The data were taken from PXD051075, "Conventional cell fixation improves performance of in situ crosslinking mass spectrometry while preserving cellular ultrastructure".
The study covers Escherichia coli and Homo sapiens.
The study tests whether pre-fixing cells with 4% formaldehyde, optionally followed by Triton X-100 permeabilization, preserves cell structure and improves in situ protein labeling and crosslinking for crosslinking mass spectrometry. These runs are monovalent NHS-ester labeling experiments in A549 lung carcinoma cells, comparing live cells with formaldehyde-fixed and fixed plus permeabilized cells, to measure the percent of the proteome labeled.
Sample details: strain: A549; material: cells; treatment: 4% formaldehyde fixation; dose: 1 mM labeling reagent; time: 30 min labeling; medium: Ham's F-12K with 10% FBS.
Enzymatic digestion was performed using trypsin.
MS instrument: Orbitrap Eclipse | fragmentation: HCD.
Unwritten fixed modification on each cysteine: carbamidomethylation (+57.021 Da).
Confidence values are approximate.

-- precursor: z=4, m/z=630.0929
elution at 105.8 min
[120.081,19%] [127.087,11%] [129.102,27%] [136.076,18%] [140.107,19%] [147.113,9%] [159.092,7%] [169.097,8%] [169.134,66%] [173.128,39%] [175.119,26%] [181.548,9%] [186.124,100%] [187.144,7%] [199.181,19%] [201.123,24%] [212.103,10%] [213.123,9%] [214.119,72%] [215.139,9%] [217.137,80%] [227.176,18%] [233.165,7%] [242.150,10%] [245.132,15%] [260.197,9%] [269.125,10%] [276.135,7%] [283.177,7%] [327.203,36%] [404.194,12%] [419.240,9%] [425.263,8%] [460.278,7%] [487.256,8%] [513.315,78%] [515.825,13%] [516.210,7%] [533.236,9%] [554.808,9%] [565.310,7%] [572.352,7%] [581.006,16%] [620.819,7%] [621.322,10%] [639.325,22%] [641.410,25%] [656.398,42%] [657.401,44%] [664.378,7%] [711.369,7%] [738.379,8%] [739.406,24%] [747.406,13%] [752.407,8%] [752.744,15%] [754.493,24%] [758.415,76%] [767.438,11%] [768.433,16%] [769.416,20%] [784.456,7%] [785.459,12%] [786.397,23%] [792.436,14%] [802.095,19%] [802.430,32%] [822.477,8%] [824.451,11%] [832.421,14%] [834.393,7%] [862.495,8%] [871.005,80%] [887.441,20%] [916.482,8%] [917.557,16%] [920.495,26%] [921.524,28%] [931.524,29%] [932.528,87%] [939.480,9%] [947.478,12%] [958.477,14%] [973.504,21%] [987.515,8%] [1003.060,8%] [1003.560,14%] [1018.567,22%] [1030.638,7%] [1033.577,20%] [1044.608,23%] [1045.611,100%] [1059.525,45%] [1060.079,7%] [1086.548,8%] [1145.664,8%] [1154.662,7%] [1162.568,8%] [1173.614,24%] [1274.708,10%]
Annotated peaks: 175.119 -> y1 +R | 513.315 -> y4 +PIQ | 641.410 -> y5 +K | 754.493 -> y6 +L | 917.557 -> y7 +Y | 1030.638 -> y8 +L | 515.825 -> y8^2+ | 1145.664 -> y9 +D | 1274.708 -> y10 +E | 822.477 -> y13^2+ +GK(prop)K | 871.005 -> y14^2+ +P | 581.006 -> y14^3+ | 921.524 -> y15^2+ +T | 1003.060 -> y16^2+ +Y | 1060.079 -> y17^2+ +N | 739.406 -> y18^3+ +P | 554.808 -> y18^4+ | 758.415 -> y19^3+ +G | 802.095 -> y20^3+ +M | 245.132 -> b2 +IM | 785.459 -> y12-NH3^2+ | 862.495 -> y14-NH3^2+ | 217.137 -> a2 | 269.125 -> int. GPN | 711.369 -> int. PGK(prop)KED | 136.076 -> imm. Y | 802.430 -> y20^3+ M+1 | 1003.560 -> y16^2+ M+1
Match: IMGPNYTPGK(prop)KEDLYLKPIQR
Est. probability: 55%
Also possible: IMGPNYTPGKK(prop)EDLYLKPIQR 30%